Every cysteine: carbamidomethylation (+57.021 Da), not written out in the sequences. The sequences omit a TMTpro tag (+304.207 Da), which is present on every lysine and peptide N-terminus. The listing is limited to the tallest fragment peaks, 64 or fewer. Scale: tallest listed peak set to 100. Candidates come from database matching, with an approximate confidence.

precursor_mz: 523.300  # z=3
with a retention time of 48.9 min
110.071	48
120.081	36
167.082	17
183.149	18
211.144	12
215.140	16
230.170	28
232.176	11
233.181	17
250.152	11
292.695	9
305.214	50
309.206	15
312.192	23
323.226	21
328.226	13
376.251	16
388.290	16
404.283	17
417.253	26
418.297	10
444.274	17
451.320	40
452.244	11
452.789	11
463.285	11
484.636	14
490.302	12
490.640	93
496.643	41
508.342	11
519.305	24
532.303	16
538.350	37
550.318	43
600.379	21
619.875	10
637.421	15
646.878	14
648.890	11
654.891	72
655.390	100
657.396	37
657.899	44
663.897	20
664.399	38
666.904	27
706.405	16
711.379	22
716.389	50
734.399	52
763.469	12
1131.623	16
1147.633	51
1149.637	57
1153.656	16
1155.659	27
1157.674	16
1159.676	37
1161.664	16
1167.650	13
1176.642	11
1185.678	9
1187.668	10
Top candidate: VGRFS(+79.97)VSK, very strong
Modified residues: phosphorylation on S5
Elemental formula: C55[13C]14H117N14[15N]4O20P
Theoretical neutral mass: 1566.8780 Da
Share of listed intensity explained: 21%
Backbone bonds with an ion: 5 of 7
Observed mass: 1566.878 Da
Fragment assignments:
  120.08 F immonium
  305.21 intact tag
  309.21 b3(2+)
  404.28 b1
  417.25 b5-H3PO4(2+)
  451.32 y1
  490.64 prec-H3PO4(3+)
  538.35 y2
  600.38 b3-NH3
  637.42 y3

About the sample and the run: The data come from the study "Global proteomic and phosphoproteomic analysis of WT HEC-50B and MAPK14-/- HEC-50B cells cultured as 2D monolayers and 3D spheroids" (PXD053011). The sample material stems from Homo sapiens. Experimental condition: strain: HEC-50B; material: cells; time: 12 days culture; extract: phosphopeptides (Fe-NTA enrichment); mixed conditions: wild type and MAPK14 knockout, 2D monolayer and 3D spheroid; fraction: 2. The protein sample was treated with trypsin for digestion. Run on Orbitrap Exploris 480, fragmented with HCD.